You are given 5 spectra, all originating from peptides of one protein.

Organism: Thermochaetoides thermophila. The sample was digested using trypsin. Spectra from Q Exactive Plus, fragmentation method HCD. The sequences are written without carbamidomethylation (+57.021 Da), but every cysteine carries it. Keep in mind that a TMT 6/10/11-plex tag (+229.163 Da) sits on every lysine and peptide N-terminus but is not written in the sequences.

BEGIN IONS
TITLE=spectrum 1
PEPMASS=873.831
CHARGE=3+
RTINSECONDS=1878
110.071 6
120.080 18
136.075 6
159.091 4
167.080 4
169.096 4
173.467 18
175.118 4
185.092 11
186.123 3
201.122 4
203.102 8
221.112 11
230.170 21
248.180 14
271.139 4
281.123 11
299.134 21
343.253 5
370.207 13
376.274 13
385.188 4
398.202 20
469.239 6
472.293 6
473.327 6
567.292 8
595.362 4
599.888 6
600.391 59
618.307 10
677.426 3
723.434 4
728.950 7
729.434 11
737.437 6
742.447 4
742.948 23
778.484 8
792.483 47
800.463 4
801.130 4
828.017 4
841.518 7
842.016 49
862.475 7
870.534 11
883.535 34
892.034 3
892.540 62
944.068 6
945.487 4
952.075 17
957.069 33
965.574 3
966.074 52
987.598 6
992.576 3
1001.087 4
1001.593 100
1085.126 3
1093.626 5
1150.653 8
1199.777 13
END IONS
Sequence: IETGVLKPGMVVTFAPSNVTT (secure)
Fragment matches: 1001.593 = b15++, 892.540 = b13++, 600.391 = b7++, 966.074 = b14++, 842.016 = b12++, 792.483 = b11++, 883.535 = b13-H2O++, 957.069 = b14-H2O++, 742.948 = b10++, 299.134 = internal PSN, 230.170 = tag ion, 398.202 = internal PSNV, 120.080 = immonium F, 1199.777 = b7+, 221.112 = y2+, 281.123 = internal PSN-H2O, 729.434 = b5+, 185.092 = internal PS, 618.307 = y6+, 203.102 = y2-H2O+, 1150.653 = b18++, 472.293 = b2+, 343.253 = b1+, 1093.626 = b17++, 167.080 = internal PS-H2O, 169.096 = internal AP, 201.122 = internal VT, 385.188 = internal PGMV, 1085.126 = b17-NH3++, 677.426 = b9++

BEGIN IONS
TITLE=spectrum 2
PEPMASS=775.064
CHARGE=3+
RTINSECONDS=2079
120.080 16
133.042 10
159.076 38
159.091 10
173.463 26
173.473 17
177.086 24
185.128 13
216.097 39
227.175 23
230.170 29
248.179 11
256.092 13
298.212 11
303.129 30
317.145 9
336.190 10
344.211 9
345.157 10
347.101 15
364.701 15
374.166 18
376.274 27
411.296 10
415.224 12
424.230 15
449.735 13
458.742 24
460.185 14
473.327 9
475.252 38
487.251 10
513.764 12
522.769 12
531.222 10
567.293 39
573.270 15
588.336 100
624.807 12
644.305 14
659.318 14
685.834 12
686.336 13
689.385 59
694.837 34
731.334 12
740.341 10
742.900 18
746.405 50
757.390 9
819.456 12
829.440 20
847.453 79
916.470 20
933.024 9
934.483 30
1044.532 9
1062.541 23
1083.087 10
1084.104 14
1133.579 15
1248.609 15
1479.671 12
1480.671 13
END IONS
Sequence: NMITGTSQADCAILIIASGTG (secure)
Fragment matches: 588.336 = b3+, 847.453 = b6+, 689.385 = b4+, 746.405 = b5+, 216.097 = y3-H2O+, 475.252 = b2+, 159.076 = y2-H2O+, 934.483 = b7+, 303.129 = y4-H2O+, 230.170 = tag ion, 177.086 = y2+, 1062.541 = b8+, 227.175 = internal IL, 916.470 = b7-H2O+, 829.440 = b6-H2O+, 374.166 = y5-H2O+, 347.101 = internal ADC, 1248.609 = b10+, 1133.579 = b9+, 460.185 = internal DCAI, 1480.671 = b12+ isotope, 185.128 = internal AI, 1479.671 = b12+, 819.456 = a6+, 298.212 = internal AIL, 345.157 = internal CAI, 133.042 = immonium C(cam), 411.296 = internal AILI, 487.251 = y6-H2O+, 1044.532 = b8-H2O+, 344.211 = b1+, 317.145 = internal TSQ

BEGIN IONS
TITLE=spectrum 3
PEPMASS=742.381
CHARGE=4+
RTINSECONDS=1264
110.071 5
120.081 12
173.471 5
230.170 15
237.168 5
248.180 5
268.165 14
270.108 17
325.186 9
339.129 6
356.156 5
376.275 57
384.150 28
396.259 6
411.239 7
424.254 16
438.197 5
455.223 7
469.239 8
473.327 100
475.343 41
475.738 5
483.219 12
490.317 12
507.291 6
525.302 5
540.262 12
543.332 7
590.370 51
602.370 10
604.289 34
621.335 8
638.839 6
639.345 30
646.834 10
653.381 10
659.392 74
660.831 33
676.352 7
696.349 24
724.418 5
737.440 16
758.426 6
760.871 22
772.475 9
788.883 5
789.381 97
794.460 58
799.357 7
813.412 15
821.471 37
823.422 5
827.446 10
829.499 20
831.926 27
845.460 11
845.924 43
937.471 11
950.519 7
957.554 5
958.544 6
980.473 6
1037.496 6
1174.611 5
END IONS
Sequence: SVEMHHEQLAEGLPGDNVGFN(deam)VK (secure)
Fragment matches: 789.381 = b12++, 794.460 = y5+, 376.275 = y1+, 590.370 = y3+, 845.924 = b13++, 475.343 = y2+, 604.289 = b8++, 660.831 = b9++, 384.150 = internal PGDN, 696.349 = b10++, 760.871 = b11++, 270.108 = internal PGD, 737.440 = y4+, 813.412 = b5+, 230.170 = tag ion, 268.165 = internal GLP, 483.219 = internal PGDNV, 540.262 = b7++, 120.081 = immonium F, 325.186 = internal GLPG, 676.352 = b4+, 1037.496 = b17++, 638.839 = y10++, 980.473 = b16++, 475.738 = b6++, 110.071 = immonium H

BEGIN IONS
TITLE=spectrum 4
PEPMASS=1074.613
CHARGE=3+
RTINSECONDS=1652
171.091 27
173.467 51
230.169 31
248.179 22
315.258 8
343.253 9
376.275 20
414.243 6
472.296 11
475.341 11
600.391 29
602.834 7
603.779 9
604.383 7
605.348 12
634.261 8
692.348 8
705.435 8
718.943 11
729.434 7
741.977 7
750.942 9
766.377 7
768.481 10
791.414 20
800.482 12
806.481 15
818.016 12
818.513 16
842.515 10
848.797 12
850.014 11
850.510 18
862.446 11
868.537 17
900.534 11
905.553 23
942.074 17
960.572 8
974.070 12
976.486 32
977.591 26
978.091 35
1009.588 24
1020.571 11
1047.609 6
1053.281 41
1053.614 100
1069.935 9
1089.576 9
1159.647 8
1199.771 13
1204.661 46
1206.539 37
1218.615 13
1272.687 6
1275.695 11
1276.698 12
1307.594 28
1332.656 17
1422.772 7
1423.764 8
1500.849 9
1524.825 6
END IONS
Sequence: IETGVLKPGM(ox)VVTFAPSN(deam)VTTEVK (secure)
Fragment matches: 1053.614 = prec-CH4SO+++ isotope, 1204.661 = y9+, 1053.281 = prec-CH4SO+++, 230.169 = tag ion, 600.391 = b7++, 1009.588 = b15++, 905.553 = y6+, 376.275 = y1+, 850.510 = b12++ isotope, 806.481 = y5+, 1199.771 = b7+, 974.070 = b14++, 1276.698 = y10+ isotope, 800.482 = b11++, 475.341 = y2+, 850.014 = b12++, 900.534 = b13++, 1020.571 = y7+, 1275.695 = y10+, 472.296 = b2+, 842.515 = b6+, 750.942 = b10++, 343.253 = b1+, 1423.764 = b23++, 705.435 = y4+, 315.258 = a1+, 604.383 = y3+, 729.434 = b5+, 1422.772 = y11+, 602.834 = y9++

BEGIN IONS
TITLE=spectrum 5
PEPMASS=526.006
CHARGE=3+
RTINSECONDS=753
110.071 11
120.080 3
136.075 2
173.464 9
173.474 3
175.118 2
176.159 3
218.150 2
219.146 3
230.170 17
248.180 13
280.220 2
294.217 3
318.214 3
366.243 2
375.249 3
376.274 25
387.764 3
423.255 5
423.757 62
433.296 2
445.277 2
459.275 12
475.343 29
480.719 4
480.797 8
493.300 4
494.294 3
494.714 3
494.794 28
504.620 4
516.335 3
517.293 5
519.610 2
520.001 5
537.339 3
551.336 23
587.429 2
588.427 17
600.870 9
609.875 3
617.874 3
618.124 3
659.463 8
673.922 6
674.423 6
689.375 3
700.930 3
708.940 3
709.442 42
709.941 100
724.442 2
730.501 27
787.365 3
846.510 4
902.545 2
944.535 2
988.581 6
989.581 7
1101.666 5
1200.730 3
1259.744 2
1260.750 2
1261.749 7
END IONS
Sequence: KSGDAAIVK (secure)
Fragment matches: 423.757 = b4++, 475.343 = y2+, 494.794 = b6++, 730.501 = y5+, 376.274 = y1+, 551.336 = b7++, 588.427 = y3+, 230.170 = tag ion, 459.275 = b5++, 600.870 = b8++, 659.463 = y4+, 989.581 = y8+, 988.581 = b6+, 520.001 = prec-H2O+++, 1101.666 = b7+, 846.510 = b4+, 1200.730 = b8+, 294.217 = b1++, 587.429 = b1+, 366.243 = b3++, 902.545 = y7+

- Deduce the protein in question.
  Elongation factor 1-alpha (CTHT_0012210, G0S136, Chaetomium thermophilum).

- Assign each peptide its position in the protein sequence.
  NMITGTSQADCAILIIASGTG (102-122), IETGVLKPGMVVTFAPSNVTT (266-286), IETGVLKPGMVVTFAPSNVTTEVK (266-289), SVEMHHEQLAEGLPGDNVGFNVK (290-312), KSGDAAIVK (394-402).

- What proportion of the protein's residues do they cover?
  Coverage by residue: 77 of 460 (17%).